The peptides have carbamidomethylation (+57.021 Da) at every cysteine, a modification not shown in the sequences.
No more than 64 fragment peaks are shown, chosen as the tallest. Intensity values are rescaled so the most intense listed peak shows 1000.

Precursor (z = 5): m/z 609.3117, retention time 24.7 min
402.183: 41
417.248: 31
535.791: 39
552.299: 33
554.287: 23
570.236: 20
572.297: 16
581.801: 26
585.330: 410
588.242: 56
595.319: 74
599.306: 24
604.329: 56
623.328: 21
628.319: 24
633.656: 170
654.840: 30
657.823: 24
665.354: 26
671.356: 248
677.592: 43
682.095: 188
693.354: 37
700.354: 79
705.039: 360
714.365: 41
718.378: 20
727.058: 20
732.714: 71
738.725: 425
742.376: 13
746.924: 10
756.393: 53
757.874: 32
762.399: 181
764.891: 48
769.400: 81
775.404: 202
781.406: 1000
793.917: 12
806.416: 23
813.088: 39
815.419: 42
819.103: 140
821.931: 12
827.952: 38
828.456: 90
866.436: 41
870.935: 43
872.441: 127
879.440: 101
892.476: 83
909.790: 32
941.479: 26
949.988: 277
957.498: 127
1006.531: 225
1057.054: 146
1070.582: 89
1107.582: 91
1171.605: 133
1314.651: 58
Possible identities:
1. GELQCIGATTLDEYRKHIEKDPALER - about even
2. GELQCIGATTIDEYRKHIEKDPALER - about even
These differ only by I and L, which have the same mass.
Ions assigned, assuming the first:
417.25  y3
535.79  y9^2+
552.30  y13^3+
570.24  b5-18
585.33  y5
588.24  b5
595.32  y14^3+
604.33  y10^2+
633.66  y15^3+
671.36  y16^3+
700.35  y6
705.04  y17^3+
738.73  y18^3+
762.40  y19^3+
781.41  y20^3+
819.10  y21^3+
827.95  y13^2+
828.46  y7
872.44  y22^3+
892.48  y14^2+
941.48  y15-17^2+
949.99  y15^2+
957.50  y8
1006.53  y16^2+
1057.05  y17^2+
1070.58  y9
1107.58  y18^2+
1171.61  y20^2+

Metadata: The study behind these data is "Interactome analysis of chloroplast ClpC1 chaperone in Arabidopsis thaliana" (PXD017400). Organism of origin: Arabidopsis thaliana. In vivo substrate trapping of the chloroplast chaperone CLPC1 in Arabidopsis thaliana. Rosette leaf extracts from plants expressing STREPII-tagged CLPC1 wild type or a Walker B trap mutant were affinity purified and analysed by gel-slice LC-MS/MS to find enriched interactors. Sample conditions: material: rosette leaf, StrepTactin affinity eluate. Proteolysis was carried out with trypsin. MS instrument: Q Exactive.